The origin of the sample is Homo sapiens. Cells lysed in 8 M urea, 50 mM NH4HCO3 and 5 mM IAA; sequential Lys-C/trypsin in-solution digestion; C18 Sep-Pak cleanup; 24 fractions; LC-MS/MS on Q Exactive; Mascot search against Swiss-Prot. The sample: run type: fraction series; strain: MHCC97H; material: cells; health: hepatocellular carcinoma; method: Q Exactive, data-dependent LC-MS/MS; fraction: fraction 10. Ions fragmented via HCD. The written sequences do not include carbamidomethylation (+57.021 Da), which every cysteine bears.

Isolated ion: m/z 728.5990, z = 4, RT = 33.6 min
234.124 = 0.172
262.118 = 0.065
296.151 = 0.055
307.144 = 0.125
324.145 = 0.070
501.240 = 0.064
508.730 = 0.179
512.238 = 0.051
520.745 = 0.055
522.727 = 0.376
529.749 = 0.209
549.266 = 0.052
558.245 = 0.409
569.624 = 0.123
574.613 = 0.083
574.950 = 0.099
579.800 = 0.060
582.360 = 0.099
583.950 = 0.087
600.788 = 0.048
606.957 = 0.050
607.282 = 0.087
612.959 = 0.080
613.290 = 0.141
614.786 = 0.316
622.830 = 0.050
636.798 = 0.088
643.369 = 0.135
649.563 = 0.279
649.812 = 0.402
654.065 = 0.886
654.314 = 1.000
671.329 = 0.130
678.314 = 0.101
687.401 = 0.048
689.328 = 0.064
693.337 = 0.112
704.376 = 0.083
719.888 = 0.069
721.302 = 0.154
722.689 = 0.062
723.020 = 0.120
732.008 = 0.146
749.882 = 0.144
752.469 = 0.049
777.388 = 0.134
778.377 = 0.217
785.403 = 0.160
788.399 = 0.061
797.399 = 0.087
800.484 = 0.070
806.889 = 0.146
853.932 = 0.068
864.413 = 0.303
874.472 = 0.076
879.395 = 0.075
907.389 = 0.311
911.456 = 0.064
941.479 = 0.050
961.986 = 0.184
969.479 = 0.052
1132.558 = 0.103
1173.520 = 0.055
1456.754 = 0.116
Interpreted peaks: 307.144 y2 | 549.266 y4 | 678.314 y5 | 777.388 y6 | 864.413 y7 | 501.240 y8^2 | 529.749 y9^2 | 1173.520 y10 | 636.798 y11^2 | 693.337 y12^2 | 749.882 y13^2 | 785.403 y14^2 | 853.932 y15^2 | 569.624 y15^3 | 654.065 y22^4 | 520.745 y9-H2O^2 | 654.314 y22^4 13C
Sequences that fit:
1. (+42.01)-QKRCEAFGWHAIIVDGHSVEELCK	90%
Modifications: acetylation on the N-terminus
Formula: C127H195N37O38S2
Calculated mass: 2910.3905 Da
Mass error: -8.1 ppm
Share of listed intensity explained: 38%
Protein: Transketolase (TKT, P29401)
Protein's organism: Homo sapiens
Neutral mass: 2910.367 Da